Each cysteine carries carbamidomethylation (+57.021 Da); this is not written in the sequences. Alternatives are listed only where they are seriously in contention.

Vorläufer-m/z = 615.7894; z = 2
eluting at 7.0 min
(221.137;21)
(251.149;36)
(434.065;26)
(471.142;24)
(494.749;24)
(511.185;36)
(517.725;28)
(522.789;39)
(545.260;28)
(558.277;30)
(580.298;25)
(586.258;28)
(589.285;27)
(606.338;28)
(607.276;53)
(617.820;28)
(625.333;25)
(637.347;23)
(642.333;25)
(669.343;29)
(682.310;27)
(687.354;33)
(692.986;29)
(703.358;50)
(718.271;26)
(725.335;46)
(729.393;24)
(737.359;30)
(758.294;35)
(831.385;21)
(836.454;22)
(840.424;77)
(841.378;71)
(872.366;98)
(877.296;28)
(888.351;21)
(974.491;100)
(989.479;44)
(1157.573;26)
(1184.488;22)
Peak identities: y6+ = 703.36, y7+ +H = 840.42, y9++ +QF = 558.28, b4-NH3+ = 511.19, precursor-NH3++ = 607.28
Candidates, best first:
  DQFHLDDNVK 0.60
Measured neutral mass: 1229.564 Da

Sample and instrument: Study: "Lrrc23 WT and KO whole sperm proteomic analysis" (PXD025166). Derived from Mus musculus. Recorded for this sample: material: sperm; genotype: wild type; extract: urea lysate, trypsin digest. Protease: trypsin. Instrument | timsTOF Pro.